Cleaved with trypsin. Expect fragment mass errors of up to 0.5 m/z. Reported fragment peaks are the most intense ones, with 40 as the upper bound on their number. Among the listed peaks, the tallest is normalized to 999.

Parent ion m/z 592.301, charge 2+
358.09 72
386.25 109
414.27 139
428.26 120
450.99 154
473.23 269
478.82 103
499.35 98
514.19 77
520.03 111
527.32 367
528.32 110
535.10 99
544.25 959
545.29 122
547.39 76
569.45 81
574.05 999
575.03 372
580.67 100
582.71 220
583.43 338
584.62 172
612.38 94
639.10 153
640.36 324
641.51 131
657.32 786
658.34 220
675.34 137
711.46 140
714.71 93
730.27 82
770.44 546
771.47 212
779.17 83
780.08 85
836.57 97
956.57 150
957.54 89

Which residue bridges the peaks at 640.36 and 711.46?
Measured gap 71.10 versus residue mass 71.04: a match to alanine (A).

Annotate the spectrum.
358.09 -> y3+; 386.25 -> a4+; 414.27 -> b4+; 473.23 -> y4+; 478.82 -> y8++; 499.35 -> a5+; 514.19 -> y9++; 527.32 -> b5+; 528.32 -> b5+ isotope; 544.25 -> y5+; 545.29 -> y5+ isotope; 583.43 -> precursor-H2O++; 612.38 -> a6+; 640.36 -> b6+; 641.51 -> b6+ isotope; 657.32 -> y6+; 658.34 -> y6+ isotope; 711.46 -> b7+; 770.44 -> y7+; 771.47 -> y7+ isotope; 956.57 -> y8+

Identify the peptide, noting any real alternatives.
VGAWLLADMAH, 99%

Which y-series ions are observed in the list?
y3, y4, y5, y6, y7, y8 and y9.

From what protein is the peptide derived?
Serine hydroxymethyltransferase (shmt, Q8W4V3), residues 256 to 266.

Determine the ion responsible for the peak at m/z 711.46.
Ion b7+ is the peak at m/z 711.46: the first 7 residues (VGAWLLA), charge 1+.